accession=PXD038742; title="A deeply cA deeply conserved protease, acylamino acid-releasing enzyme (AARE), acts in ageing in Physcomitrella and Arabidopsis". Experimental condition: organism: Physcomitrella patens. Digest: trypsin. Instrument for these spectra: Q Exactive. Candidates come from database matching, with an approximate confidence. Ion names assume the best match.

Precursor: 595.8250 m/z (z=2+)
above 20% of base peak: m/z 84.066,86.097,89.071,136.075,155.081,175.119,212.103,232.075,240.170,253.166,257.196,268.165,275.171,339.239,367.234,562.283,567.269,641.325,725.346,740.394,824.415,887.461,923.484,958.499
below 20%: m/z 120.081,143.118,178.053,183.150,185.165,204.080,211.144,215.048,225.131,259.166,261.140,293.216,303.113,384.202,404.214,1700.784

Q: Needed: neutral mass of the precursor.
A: Take the m/z, subtract 1.00728, multiply what remains by 2, and you get 1189.635 Da.

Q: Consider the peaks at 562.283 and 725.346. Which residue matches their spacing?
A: For a gap of 163.063, the match is tyrosine (Y), with residue mass 163.063.

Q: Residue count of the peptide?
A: It has 12 residues.

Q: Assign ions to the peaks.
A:
86.097: imm. L/I
136.075: imm. Y
155.081: b2
183.150: internal PL-CO
211.144: internal PL
240.170: a3
268.165: b3
275.171: y3
339.239: a4
367.234: b4
404.214: y4
562.283: y6
725.346: y7
824.415: y8
923.484: y9

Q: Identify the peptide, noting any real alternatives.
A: GPLVVYGTEGAK
ID confidence: confident

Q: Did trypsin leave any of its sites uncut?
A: The peptide contains none.

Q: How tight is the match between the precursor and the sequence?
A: Compared with the calculated m/z (595.8244), the error amounts to +1.0 ppm.

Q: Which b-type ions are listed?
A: b2, b3 and b4.

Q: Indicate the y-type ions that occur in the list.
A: y3, y4, y6, y7, y8 and y9.